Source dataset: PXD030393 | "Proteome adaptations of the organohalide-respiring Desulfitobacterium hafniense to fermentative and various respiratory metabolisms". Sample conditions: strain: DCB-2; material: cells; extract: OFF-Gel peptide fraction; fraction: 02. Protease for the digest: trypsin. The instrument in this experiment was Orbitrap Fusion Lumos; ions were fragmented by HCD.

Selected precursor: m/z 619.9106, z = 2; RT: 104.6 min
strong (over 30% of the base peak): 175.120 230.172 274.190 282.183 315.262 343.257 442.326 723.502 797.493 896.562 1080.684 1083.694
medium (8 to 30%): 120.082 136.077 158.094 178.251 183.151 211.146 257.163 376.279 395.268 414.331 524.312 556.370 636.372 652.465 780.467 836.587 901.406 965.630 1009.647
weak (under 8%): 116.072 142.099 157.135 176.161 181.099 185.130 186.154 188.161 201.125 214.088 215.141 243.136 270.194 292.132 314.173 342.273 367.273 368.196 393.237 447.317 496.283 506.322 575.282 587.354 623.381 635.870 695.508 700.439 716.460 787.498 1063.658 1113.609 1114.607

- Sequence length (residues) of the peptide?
  Residue count: 9.

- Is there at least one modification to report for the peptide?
  Yes, record a TMT 6/10/11-plex tag on the N-terminus.

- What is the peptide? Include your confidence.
  * [+229.1629]-IVPLALEVR (near certain)

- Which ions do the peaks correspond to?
  intact tag at 230.172; b1 at 343.257; y2 at 274.190; b2 at 442.326; y7 at 797.493; y1 at 175.120; b5 at 723.502; a1 at 315.262; y8 at 896.562; PLA internal at 282.183; b4 at 652.465; b7 at 965.630; b6 at 836.587; PLALE internal at 524.312; y2-17 at 257.163; PL internal at 211.146; PL-28 internal at 183.151; PLAL internal at 395.268; y1-17 at 158.094; a2 at 414.331; y7-17 at 780.467; PLALEV internal at 623.381; LA internal at 185.130; y5 at 587.354; a5 at 695.508; LA-28 internal at 157.135; LE internal at 243.136; ALE internal at 314.173; LE-28 internal at 215.141; y6 at 700.439

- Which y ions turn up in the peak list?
  y1, y2, y5, y6, y7 and y8.

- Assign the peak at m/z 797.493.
  Peak m/z 797.493 -> y7: the last 7 residues (PLALEVR), charge 1+.

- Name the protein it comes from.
  CO-methylating acetyl-CoA synthase (Dhaf_2797, B8FXA2), residues 298 to 306.

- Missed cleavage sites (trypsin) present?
  It has none.